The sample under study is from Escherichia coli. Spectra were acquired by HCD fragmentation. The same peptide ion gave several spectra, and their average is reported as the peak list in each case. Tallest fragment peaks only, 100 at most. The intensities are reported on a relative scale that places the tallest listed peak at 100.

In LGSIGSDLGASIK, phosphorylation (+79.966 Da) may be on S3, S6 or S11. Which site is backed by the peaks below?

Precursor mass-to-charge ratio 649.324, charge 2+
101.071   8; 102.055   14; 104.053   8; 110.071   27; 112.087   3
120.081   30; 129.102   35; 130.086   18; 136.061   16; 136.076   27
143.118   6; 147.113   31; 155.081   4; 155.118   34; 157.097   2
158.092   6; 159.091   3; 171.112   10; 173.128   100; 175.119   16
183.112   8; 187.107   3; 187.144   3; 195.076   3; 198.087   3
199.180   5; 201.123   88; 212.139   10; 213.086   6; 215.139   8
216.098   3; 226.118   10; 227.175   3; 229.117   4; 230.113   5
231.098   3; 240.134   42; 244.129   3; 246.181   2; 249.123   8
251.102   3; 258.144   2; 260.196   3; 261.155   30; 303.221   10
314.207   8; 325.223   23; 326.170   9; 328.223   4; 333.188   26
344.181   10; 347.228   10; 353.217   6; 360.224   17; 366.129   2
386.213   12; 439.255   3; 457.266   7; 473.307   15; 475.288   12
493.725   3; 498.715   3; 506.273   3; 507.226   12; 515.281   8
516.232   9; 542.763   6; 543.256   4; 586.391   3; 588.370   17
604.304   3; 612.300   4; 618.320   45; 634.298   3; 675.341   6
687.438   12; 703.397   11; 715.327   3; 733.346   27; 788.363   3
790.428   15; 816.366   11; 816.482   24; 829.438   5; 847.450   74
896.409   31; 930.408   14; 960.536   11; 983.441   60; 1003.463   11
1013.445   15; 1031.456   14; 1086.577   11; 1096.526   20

The site is S3, that is, LGS[Phospho]IGSDLGASIK. For y(8) at 790.428, y(9) at 847.450 and y(10) at 960.536, S3 gives a match and placement on S6 gives none. The site that agrees with y(6) at 588.370, y(8) at 790.428 and y(9) at 847.450 is S3 and not S11.

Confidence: near certain
Peak identities:
147.113 y(1)
260.196 y(2)
347.228 y(3)
475.288 y(5)
588.370 y(6)
703.397 y(7)
790.428 y(8)
847.450 y(9)
960.536 y(10)
171.112 b(2)
129.102 y(1)-18
130.086 y(1)-17
829.438 y(9)-18
515.281 y(11)-98^2
1086.577 y(12)-98
240.134 b(3)-98
353.217 b(4)-98
612.300 b(7)-98
143.118 a(2)
198.087 int. GAS-18
216.098 int. GAS
258.144 int. IGS